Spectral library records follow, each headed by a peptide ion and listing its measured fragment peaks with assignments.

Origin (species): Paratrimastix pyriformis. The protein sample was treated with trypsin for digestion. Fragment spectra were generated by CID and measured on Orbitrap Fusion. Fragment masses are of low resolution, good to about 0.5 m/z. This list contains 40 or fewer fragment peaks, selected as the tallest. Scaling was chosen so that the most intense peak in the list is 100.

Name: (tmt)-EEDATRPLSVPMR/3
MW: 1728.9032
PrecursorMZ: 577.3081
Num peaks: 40
175.17 3 y1+
329.23 3
386.19 5 y3-NH3+
400.38 2 y7++
403.20 4 y3+
452.25 5
466.22 22 b6++
469.88 2
488.21 5 b2+
502.30 2 y4+
528.55 4
545.02 22
555.53 4
556.97 3
562.90 5
564.43 100 y10++
571.27 6
589.26 5 y5+
603.27 48 b3+
604.42 5 b3+ M+1
605.96 2
614.83 5 b9++
621.89 9 y11++
650.40 9
655.29 3 b10-H2O++
664.40 17 b10++
674.27 5 b4+
686.40 5 y12++
712.91 6 b11++
750.94 2
764.22 5
764.82 3
775.35 3 b5+
778.46 32 b12++
786.59 21
787.52 12
792.28 3
799.43 27 y7+
800.69 6
914.41 3 b6-NH3+
Assignment confidence: confident

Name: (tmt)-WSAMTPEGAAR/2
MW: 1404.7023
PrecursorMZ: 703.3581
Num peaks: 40
230.25 31
284.13 6
357.26 7 y4-NH3+
374.21 59 y4+
388.28 15 a1+
416.23 31 b1+
475.30 7 a2+
503.35 30 b2+ or y5+
546.31 10 a3+
556.26 8 b3-H2O+
574.28 45 b3+
583.00 19
591.97 7
600.30 36 y6+
618.16 15
657.22 12
676.98 19
681.31 70
682.25 13
684.25 7 y7-NH3+
685.47 10
688.34 10 b4-NH3+
694.29 57 prec-H2O++
762.29 13
788.34 13 b5-H2O+
806.40 91 b5+
832.39 32 y8+
873.51 14
903.42 36 y9+
990.49 100 y10+
1032.64 67 b7+
1089.52 8 b8+
1160.55 18 b9+
1176.73 35
1231.66 20 b10+
1247.63 48
1248.62 45
1249.69 10
1250.64 9
1251.75 23
Assignment confidence: confident

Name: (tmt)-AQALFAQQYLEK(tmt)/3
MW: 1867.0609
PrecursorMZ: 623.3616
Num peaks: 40
328.16 6
347.29 5
376.24 71 y1+
377.21 7 y1+ M+1
380.66 10 b5++
391.24 6 y4++
416.23 32 b6++
446.18 6
455.32 11 y5++
480.19 18 b7++
487.22 12 y2-H2O+
500.23 8 b3+
505.25 94 y2+
506.32 8 y2+ M+1
510.69 6
519.30 7 y6++
535.67 8
544.32 65 b8++
547.23 5
575.70 7
597.41 6
600.28 13 y3-H2O+
601.71 7
607.72 5
611.61 26
613.25 34 b4+
614.49 16
617.19 6
618.31 53 y3+
682.43 100 b10++
746.94 48 b11++
760.51 49 b5+
763.47 11 y4-H2O+
773.02 6
781.45 36 y4+
782.53 6 y4+ M+1
831.48 27 b6+
909.55 8 y5+
959.60 15 b7+
1087.68 16 b8+
Assignment confidence: confident